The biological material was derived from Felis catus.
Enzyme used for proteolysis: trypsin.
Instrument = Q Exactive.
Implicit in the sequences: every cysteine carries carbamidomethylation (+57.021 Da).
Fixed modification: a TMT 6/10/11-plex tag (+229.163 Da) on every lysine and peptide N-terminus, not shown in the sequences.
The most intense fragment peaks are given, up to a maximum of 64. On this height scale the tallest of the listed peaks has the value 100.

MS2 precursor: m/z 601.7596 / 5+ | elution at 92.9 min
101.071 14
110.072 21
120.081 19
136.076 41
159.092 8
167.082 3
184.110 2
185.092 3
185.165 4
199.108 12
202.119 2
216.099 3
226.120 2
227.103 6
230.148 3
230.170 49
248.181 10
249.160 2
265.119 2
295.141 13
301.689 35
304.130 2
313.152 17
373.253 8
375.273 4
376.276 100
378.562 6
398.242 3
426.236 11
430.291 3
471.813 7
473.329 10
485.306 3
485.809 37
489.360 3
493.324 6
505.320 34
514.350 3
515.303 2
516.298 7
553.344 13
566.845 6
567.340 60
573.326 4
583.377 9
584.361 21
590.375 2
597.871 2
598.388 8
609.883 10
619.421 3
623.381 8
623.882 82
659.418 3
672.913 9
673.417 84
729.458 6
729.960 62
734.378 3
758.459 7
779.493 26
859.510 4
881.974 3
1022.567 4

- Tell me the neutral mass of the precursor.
  The expression (m/z − 1.00728) × 5 evaluates to 3003.762 Da.

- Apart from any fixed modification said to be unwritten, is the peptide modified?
  The answer is no.

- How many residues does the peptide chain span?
  21 residues in total.

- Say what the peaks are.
  101.07 → Imm-Q
136.08 → Imm-Y
167.08 → internal PS-H2O
185.09 → internal PS
199.11 → internal PE-CO
216.10 → internal SQ
226.12 → internal PQ
227.10 → internal PE
230.17 → tag ion
265.12 → internal YT
295.14 → internal PSQ-H2O
301.69 → y3++
313.15 → internal PSQ
373.25 → b3++
376.28 → y1
426.24 → internal PSQL
485.81 → b5++
505.32 → y2
567.34 → b6++
583.38 → internal KPQ
584.36 → y3-H2O
623.88 → b7++
673.42 → b8++
729.96 → b9++
758.46 → y5
779.49 → b10++
859.51 → y6
1022.57 → y7

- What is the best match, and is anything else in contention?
  ASKPQYLVLVPSQLYTGVPEK [secure]

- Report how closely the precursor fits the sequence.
  theoretical_mz=601.7596; error=0.0 ppm.

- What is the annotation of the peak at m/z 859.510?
  The signal at m/z 859.510 is annotated y6: the last 6 residues (TGVPEK), charge 1+.

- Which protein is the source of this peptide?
  Pregnancy zone protein-like (PZP, A0ABI7YCX2), residues 25 to 45.